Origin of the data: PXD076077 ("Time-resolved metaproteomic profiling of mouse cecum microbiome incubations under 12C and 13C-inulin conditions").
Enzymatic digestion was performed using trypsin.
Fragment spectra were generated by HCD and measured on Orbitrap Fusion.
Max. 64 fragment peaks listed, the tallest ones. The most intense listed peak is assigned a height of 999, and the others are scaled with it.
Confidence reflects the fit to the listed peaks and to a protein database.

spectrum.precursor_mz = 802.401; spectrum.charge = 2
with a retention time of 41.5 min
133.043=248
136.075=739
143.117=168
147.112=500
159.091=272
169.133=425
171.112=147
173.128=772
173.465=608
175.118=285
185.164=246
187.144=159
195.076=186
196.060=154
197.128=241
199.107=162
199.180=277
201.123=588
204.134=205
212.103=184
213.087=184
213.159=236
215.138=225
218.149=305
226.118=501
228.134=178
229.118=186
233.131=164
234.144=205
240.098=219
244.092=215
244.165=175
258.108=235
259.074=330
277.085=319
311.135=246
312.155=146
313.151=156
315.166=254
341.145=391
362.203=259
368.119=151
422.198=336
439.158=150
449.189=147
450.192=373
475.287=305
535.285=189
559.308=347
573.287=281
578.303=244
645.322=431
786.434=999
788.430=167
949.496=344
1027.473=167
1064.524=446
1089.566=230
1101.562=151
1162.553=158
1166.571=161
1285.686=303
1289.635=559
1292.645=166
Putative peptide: SLNPQDYPVDLSQK
Probability: 0.99
Theoretical neutral mass: 1602.7890 Da | Intensity explained: 38% | Backbone bonds with an ion: 8 of 13 | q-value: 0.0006
Assigned peaks:
136.075  imm Y
147.112  y1
173.128  a2
201.123  b2
312.155  int(PVD)
315.166  b3
341.145  int(PQD)
362.203  y3
475.287  y4
573.287  y5-17
645.322  y11(2+)
786.434  y7
949.496  y8
1064.524  y9
1289.635  y11